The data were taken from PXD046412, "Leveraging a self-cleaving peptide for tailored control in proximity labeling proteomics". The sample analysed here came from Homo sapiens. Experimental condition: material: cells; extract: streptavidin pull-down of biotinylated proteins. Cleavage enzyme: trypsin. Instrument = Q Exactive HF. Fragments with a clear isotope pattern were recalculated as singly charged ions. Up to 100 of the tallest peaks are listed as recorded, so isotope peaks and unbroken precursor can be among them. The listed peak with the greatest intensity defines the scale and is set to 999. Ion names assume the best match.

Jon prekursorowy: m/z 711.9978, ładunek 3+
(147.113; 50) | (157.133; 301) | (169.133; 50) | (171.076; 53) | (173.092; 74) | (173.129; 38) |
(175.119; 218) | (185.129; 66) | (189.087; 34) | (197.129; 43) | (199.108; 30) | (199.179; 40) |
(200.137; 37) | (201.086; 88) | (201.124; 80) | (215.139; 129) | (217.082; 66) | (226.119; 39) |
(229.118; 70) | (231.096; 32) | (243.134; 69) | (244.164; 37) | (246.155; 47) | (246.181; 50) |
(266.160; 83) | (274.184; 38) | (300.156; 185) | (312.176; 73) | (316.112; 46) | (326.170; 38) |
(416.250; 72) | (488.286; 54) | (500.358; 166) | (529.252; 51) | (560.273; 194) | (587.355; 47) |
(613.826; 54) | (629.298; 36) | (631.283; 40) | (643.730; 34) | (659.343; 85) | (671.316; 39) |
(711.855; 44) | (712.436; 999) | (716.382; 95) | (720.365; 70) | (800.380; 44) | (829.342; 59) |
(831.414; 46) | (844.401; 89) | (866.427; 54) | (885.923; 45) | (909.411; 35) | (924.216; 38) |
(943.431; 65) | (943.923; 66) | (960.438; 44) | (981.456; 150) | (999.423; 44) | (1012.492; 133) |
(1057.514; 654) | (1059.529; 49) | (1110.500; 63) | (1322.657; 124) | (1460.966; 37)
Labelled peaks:
  175.119 y1 +R
  246.155 y2 +A
  488.286 y4 +EL
  587.355 y5 +V
  716.382 y6 +E
  831.414 y7 +D
  1057.514 y9 +PE
  529.252 y9++
  1322.657 y11 +HK
  844.401 y14++ +SYD
  185.129 b2 +AL
  300.156 b3 +D
  943.431 y8-NH3
  909.411 y15-NH3++
  157.133 a2
  201.124 int. LD-CO
  215.139 int. EL-CO
  229.118 int. LD
  243.134 int. EL
  266.160 int. HK
Best match: ALDM(ox)SYDHKPEDEVELAR (prob. 99%)
Formula: C90H140N24O34S | Monoisotopic mass: 2132.9684 Da | Intensity explained: 41% | Cleavages seen: 11 of 17 | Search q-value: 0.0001 | Protein match: Protein phosphatase 1G (PPM1G, O15355) | Location: 359-376 | Observed mass: 2132.972 Da | Residues whose order the peaks leave open: A1-L2, S5-D7, H8-K9, P10-E11, E15-L16